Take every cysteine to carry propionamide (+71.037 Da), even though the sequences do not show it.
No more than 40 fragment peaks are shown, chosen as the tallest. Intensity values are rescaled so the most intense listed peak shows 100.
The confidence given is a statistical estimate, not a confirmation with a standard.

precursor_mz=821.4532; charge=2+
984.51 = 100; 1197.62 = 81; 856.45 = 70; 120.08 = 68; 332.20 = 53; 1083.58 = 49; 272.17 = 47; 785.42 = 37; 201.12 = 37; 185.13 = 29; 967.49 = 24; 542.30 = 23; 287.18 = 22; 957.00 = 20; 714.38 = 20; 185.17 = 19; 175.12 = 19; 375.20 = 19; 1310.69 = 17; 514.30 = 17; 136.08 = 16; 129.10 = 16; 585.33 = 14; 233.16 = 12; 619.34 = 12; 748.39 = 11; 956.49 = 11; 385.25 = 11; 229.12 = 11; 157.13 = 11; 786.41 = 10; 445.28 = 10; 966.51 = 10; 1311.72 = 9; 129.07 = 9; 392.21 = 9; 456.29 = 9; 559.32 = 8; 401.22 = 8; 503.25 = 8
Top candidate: LAFLNVQAAEEALPR (99%)
Modified residues: none
Molecular formula: C74H120N20O22
Share of listed intensity explained: 74%
Bond coverage: 13 of 14
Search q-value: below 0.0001
Taxon: Bos taurus
Assignments: Imm-F 120.08; a2 157.13; y1 175.12; b2 185.13; y2 272.17; b3 332.20; int. FLN 375.20; y3 385.25; b4 445.28; y4 456.29; y10²⁺ 542.30; b5 559.32; y5 585.33; y6 714.38; y7 785.42; y8 856.45; y9-H2O 966.51; y9-NH3 967.49; y9 984.51; y10 1083.58; y11 1197.62; y12 1310.69

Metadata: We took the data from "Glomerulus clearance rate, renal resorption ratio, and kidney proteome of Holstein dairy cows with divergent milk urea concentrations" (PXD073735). Organism(s): Bos taurus. The sample: strain: German Holstein; material: kidney cortex and medulla; medium: total mixed ration, 15% crude protein. The peptides result from digestion with trypsin. Mass spectrometer: Q Exactive HF.